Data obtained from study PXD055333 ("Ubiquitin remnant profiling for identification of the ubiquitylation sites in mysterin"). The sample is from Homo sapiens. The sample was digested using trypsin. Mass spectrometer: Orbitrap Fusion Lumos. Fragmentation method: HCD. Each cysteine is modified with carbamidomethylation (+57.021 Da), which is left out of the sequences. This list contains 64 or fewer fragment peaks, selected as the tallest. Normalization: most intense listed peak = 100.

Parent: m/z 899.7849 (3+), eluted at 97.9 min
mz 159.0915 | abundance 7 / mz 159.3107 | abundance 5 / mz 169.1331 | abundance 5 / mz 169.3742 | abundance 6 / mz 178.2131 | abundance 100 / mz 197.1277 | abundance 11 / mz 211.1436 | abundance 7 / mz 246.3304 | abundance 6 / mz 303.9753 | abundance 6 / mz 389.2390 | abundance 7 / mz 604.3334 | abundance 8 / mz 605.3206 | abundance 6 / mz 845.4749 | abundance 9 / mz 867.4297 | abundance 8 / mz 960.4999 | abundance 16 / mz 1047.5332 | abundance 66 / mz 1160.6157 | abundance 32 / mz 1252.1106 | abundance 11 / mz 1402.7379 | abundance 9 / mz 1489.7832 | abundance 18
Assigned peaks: y3 (389.2390), y5 (604.3334), y7 (845.4749), y8 (960.4999), y9 (1047.5332), y10 (1160.6157), y12 (1489.7832), b2 (197.1277), a2 (169.1331), int. PL (211.1436), immonium W (159.0915)
Hits:
1. VPLSEFDFSWSK[GG]ISDIQSQLEK	90%
PTMs: a diglycine remnant of ubiquitin on K12
Formula: C122H185N29O40
Error: -0.2 ppm
Matched intensity: 54%
Precursor neutral mass: 2696.333 Da
Stretches of unproven order: V1-P2, L3-W10, S11-K12, I16-Q17, S18-Q19, L20-K22